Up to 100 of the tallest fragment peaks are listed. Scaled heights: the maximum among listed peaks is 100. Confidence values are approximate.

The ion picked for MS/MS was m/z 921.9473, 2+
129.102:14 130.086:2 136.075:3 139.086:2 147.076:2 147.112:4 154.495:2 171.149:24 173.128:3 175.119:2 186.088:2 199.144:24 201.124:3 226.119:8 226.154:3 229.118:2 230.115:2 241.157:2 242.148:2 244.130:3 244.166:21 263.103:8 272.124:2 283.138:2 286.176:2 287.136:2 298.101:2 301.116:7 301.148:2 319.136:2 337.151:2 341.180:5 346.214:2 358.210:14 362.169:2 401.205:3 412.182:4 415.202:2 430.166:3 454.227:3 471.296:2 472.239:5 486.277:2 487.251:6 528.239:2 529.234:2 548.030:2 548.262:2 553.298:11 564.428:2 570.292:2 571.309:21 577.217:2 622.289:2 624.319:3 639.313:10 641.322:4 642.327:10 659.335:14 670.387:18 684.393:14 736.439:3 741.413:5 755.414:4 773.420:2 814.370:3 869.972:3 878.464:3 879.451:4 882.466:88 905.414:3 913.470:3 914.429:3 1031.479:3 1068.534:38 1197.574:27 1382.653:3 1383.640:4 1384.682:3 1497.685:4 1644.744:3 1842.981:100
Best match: VVFDGQEGEPDAQLNPK
Assignment confidence: very strong
PTMs: none | Theoretical neutral mass: 1841.8796 Da | Precursor mass error: +0.3 ppm | Bond coverage: 11 of 16 | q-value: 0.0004 | Measured neutral mass: 1841.880 Da | Order not fixed by the main ion series: G5-Q6, G8-E9, P10-D11, A12-Q13
Assigned peaks: 129.102 y1-H2O+; 130.086 y1-NH3+; 147.112 y1+; 171.149 a2+; 186.088 internal GQ; 199.144 b2+; 226.154 y2-H2O+; 242.148 internal QL; 244.166 y2+; 263.103 internal FD; 301.116 internal DGQ; 341.180 y3-NH3+; 346.214 b3+; 358.210 y3+; 362.169 internal VFD; 412.182 internal PDAQ; 471.296 y4+; 639.313 internal PDAQLN; 670.387 y6+; 814.370 b8-H2O+; 882.466 y8+; 1068.534 y10+; 1197.574 y11+; 1382.653 y13+; 1497.685 y14+; 1644.744 y15+

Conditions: The material is from Nematostella vectensis. The protein sample was treated with trypsin for digestion. Acquisition instrument: Q Exactive. Multiply charged fragments may be listed at their singly charged m/z, since the data were charge-deconvoluted.